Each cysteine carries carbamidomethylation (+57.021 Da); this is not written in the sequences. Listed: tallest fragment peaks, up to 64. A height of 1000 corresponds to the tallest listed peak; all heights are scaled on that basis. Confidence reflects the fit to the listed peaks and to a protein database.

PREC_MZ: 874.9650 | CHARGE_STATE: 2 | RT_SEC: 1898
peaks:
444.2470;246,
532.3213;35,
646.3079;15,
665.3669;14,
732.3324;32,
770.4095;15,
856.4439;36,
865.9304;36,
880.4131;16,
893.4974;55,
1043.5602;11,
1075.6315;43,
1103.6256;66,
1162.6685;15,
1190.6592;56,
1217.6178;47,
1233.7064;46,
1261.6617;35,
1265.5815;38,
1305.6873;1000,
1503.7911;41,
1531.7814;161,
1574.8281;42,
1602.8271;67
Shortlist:
1. YVIRPYTPISDPEAK, probability 99%
Modifications: none
Elemental formula: C81H125N19O24
Calculated monoisotopic mass: 1747.9145 Da
Error: +0.5 ppm
Bond coverage: 7 of 14
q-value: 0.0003
Protein match: NADH-cytochrome b5 reductase-like protein (CBR2, P83291)
Residues: 130-144
Organism: Arabidopsis thaliana
Measured neutral mass: 1747.915 Da
Order not shown by the fragments: Y1-R4, P5-T7, P8-I9, P12-E13
Labelled peaks: {"1305.6873": "b11", "444.2470": "y4", "1531.7814": "b13", "1602.8271": "b14", "1103.6256": "b9", "1190.6592": "b10", "893.4974": "b7", "1217.6178": "y11", "1075.6315": "a9", "1574.8281": "a14", "1503.7911": "a13", "856.4439": "y8", "532.3213": "b4", "1162.6685": "a10", "646.3079": "y6"}

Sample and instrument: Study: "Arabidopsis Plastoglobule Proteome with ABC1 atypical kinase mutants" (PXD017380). Species sampled: Arabidopsis thaliana. The sample: strain: Col-0; time: 2.5 weeks growth; medium: soil, 16 hour photoperiod. enzyme=trypsin. Measured on Q Exactive.